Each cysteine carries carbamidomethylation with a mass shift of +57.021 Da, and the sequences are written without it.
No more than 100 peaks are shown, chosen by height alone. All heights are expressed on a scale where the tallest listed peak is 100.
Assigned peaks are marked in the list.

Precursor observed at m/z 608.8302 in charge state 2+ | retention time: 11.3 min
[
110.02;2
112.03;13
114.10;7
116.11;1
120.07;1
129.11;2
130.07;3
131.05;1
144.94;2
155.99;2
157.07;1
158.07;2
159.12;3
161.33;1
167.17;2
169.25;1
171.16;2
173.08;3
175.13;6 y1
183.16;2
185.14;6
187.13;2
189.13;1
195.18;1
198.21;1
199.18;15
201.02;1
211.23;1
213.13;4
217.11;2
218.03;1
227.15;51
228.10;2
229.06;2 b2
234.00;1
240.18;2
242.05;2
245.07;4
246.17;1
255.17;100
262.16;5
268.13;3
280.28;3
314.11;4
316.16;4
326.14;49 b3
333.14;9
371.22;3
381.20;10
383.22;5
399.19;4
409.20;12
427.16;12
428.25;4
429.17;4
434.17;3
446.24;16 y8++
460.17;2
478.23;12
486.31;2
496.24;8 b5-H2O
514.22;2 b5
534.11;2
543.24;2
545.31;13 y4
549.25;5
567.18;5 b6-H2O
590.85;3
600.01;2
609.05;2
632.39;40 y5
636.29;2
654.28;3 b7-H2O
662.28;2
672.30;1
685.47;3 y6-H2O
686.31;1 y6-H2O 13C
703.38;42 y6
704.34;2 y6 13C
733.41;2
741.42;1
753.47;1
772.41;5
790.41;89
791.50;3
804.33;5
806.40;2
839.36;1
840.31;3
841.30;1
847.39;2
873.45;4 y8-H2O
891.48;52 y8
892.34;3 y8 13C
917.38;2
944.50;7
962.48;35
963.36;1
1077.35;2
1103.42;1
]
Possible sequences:
1. VEPSTASLKER (confidence 50%)
2. VEPSATSLKER (confidence 20%)
The order of two neighbouring residues is in doubt.

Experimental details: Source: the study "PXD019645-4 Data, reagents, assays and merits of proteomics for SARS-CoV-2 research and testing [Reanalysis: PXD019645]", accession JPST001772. Proteins were digested with trypsin. Source instrument: Orbitrap Fusion Lumos. Fragment m/z values are accurate only to about 0.5.